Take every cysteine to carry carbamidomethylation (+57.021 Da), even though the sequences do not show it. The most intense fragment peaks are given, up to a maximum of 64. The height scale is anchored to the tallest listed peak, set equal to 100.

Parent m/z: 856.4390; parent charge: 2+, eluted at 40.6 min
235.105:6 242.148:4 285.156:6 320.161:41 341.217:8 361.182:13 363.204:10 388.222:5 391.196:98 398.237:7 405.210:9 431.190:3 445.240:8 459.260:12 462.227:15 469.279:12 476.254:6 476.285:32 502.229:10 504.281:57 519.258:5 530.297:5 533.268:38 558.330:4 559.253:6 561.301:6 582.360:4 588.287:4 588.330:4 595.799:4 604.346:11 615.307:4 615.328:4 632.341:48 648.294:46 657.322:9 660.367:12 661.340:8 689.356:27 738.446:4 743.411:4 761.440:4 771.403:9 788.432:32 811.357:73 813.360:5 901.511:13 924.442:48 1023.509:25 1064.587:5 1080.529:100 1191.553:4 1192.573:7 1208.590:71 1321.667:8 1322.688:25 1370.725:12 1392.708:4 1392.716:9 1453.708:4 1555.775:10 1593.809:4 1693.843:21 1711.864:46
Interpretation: GVYALQGVLYDATGER
Confidence: 99%
Alternatives: -
Mods: none | Elemental formula: C76H118N20O25 | Precursor error: +3.4 ppm | Explained intensity: 79% | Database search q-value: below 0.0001 | From protein: UDP-N-acetylmuramoylalanine--D-glutamate ligase (murD, B8H096) | Protein's organism: Caulobacter vibrioides | Measured neutral mass: 1710.863 Da | Stretches of unproven order: G1-V2, G14-R16
Peaks accounted for: 242.148 LQ internal; 285.156 QGV internal; 320.161 b3+; 361.182 y3+; 363.204 a4+; 391.196 b4+; 398.237 LQGV internal; 462.227 y4+; 476.285 a5+; 504.281 b5+; 533.268 y5+; 595.799 y11-H2O++; 604.346 a6+; 615.307 b6-NH3+; 632.341 b6+; 648.294 y6+; 661.340 y12++; 689.356 b7+; 771.403 b8-NH3+; 788.432 b8+; 811.357 y7+; 901.511 b9+; 924.442 y8+; 1023.509 y9+; 1064.587 b10+; 1080.529 y10+; 1191.553 y11-NH3+; 1208.590 y11+; 1321.667 y12+; 1392.708 y13+; 1555.775 y14+; 1711.864 parent+

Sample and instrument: Derived from Caulobacter vibrioides NA1000. Recorded for this sample: strain: NA1000; material: whole cells. Protein cleavage by trypsin. The experiment used timsTOF Pro as its mass spectrometer.